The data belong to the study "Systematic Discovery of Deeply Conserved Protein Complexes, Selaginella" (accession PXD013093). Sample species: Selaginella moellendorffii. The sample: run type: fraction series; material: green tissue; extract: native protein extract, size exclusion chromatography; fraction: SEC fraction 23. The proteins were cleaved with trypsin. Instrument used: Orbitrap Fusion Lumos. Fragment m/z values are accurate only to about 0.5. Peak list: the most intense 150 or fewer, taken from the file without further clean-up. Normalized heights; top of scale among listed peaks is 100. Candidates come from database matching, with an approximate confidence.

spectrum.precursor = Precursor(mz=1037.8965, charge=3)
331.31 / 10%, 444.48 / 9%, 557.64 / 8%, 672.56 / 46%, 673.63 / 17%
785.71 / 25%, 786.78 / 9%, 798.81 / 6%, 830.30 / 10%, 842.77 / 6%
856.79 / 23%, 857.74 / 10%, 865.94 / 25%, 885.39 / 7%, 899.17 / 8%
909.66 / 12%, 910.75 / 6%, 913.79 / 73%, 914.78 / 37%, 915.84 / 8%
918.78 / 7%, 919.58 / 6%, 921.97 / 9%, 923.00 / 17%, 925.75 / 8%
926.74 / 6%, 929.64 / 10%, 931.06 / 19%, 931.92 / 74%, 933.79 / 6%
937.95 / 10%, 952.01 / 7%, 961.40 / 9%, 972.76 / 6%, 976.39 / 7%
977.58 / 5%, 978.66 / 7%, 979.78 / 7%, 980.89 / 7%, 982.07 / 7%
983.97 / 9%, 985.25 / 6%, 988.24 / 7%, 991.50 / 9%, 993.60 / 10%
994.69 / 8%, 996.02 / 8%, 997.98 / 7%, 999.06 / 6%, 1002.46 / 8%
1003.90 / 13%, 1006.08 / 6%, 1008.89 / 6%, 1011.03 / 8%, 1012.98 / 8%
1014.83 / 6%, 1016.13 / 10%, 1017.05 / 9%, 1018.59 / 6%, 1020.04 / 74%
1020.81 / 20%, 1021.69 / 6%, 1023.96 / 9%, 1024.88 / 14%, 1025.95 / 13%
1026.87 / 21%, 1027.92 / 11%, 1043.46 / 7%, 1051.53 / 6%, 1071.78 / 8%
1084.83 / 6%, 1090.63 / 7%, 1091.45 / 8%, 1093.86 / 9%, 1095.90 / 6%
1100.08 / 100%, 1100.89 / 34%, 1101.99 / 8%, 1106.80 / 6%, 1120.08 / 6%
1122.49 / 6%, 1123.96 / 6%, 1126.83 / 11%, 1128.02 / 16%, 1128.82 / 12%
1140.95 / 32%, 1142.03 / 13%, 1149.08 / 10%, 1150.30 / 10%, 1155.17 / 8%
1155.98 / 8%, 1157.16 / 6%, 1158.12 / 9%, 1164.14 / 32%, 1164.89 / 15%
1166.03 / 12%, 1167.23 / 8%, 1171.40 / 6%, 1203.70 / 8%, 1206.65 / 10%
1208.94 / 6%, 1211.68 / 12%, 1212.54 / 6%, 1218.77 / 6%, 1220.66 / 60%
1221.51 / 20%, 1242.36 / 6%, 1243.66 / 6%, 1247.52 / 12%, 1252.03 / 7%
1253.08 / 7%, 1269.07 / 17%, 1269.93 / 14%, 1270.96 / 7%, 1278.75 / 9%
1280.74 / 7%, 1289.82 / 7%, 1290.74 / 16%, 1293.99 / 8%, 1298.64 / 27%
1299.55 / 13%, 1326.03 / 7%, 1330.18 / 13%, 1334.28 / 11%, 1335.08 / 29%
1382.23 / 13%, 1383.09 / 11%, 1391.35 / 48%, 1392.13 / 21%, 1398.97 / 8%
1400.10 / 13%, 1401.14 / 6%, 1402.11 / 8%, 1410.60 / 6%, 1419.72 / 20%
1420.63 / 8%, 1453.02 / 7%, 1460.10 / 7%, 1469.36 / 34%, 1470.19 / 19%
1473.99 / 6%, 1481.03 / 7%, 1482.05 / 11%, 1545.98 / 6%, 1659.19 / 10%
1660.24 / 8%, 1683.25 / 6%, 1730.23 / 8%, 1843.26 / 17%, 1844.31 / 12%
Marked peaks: y3 +GVR 331.31 | y4 +L 444.48 | y5 +I 557.64 | y6 +D 672.56 | y7 +I 785.71 | y8 +A 856.79 | y9 +G 913.79 | y10 +L 1026.87 | y11 +N 1140.95 | y12 +Q 1269.07 | y14 +AI 1453.02 | y17++ +EFL 921.97 | b9 925.75 | b20++ 1100.08 | b22++ +GA 1164.14 | b23++ +I 1220.66 | b25++ +DI 1335.08 | b26++ +L 1391.35 | b28++ +GV 1469.36 | y10-H2O 1008.89 | b20-H2O++ 1091.45 | y6 isotope 673.63 | y7 isotope 786.78 | y8 isotope 857.74 | y9 isotope 914.78 | b9 isotope 926.74 | y10 isotope 1027.92 | y11 isotope 1142.03 | y12 isotope 1269.93
Potential peptides: {"IVESSPALQQ(deam)SEEFLAIQNLGAIDILGVR": "doubtful", "IVESSPALQ(deam)QSEEFLAIQNLGAIDILGVR": "doubtful", "IVESSPALQQSEEFLAIQ(deam)NLGAIDILGVR": "doubtful", "IVESSPALQQSEEFLAIQN(deam)LGAIDILGVR": "doubtful"}
Too few site-determining ions to place the modification firmly.